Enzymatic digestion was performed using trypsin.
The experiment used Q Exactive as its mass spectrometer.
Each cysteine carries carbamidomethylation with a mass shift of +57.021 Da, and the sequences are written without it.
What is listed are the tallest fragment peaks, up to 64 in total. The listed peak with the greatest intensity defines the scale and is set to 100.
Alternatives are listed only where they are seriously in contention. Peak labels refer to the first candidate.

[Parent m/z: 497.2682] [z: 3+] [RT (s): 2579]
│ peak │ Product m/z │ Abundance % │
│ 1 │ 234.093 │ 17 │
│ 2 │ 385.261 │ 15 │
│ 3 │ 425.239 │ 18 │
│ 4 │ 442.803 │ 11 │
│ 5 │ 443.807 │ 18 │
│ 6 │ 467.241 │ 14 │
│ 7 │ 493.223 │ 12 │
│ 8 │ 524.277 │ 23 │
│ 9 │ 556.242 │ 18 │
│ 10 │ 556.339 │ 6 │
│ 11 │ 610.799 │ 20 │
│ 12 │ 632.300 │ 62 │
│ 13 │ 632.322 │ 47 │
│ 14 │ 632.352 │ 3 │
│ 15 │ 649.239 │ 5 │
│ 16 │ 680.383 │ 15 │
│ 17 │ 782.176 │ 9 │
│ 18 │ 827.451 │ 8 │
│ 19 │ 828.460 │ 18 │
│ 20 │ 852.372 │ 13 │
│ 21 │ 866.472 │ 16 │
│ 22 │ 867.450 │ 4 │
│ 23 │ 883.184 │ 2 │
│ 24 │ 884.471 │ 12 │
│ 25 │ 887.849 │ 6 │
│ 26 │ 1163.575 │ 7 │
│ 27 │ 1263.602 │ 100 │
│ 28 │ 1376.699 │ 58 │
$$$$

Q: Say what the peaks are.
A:
385.26 → y3
425.24 → b4-H2O
524.28 → y9++
632.30 → y11++
680.38 → y6
827.45 → y7
866.47 → y8-H2O
867.45 → y8-NH3
884.47 → y8
1263.60 → y11
1376.70 → y12

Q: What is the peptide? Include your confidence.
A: ILTDYGFTGHPLR [99%]

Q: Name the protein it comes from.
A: NADH:ubiquinone oxidoreductase 30kDa subunit domain-containing protein (CHLRE_07g327400v5, A8IHL3), residues 225 to 237; it is shared, with other genes numbering 1.

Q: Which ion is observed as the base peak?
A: It is y11 at m/z 1263.602: the last 11 residues (TDYGFTGHPLR), charge 1+.